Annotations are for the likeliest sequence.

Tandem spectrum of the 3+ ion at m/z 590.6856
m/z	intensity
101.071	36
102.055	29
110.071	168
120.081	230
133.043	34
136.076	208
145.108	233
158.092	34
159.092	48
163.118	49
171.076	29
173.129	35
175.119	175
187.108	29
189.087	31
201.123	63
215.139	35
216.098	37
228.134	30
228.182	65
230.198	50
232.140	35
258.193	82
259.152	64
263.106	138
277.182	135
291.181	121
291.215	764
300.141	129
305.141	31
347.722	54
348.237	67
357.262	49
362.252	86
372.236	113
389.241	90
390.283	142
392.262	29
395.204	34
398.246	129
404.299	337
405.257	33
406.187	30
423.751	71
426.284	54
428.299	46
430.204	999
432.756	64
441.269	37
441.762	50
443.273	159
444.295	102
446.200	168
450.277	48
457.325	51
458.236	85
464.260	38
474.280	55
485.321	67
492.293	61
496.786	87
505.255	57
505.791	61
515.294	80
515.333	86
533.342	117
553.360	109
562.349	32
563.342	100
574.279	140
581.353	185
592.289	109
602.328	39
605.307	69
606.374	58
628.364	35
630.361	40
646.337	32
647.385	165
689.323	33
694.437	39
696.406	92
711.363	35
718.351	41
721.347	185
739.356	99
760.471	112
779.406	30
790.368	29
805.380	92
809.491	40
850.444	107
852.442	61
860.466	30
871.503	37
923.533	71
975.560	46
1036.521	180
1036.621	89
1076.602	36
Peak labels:
imm(Q): 101.071
imm(E): 102.055
imm(H): 110.071
tag ion: 145.108
a1: 230.198
b1: 258.193
b4^2: 291.181
y1: 291.215
b5^2: 347.722
b2: 357.262
b6-H2O^2: 389.241
b6^2: 398.246
y2: 404.299
b3-H2O: 426.284
b7-H2O^2: 432.756
b7^2: 441.762
b3: 444.295
b8-H2O^2: 496.786
b8^2: 505.791
y3-H2O: 515.333
y3: 533.342
a4: 553.360
b4-H2O: 563.342
b4: 581.353
y4-NH3: 630.361
y4: 647.385
b5: 694.437
y5: 760.471
y6-NH3: 871.503
y7: 975.560
y8: 1076.602
Sequences that fit: {"[+144.1021]-LVSHLTSQLNELK[+144.1021]": "99%"}
Calculated monoisotopic mass: 1769.0291 Da
Precursor error: +3.3 ppm
Share of listed intensity explained: 38%
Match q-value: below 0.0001
Protein's organism: Mus musculus
Neutral mass: 1769.035 Da
Stretches of unproven order: none

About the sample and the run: Sample organism: Mus musculus. Sample details: material: sperm; itraq mix: Cmtm4 knockout and wild type. Peptides were produced with trypsin as the protease. Instrument: Q Exactive.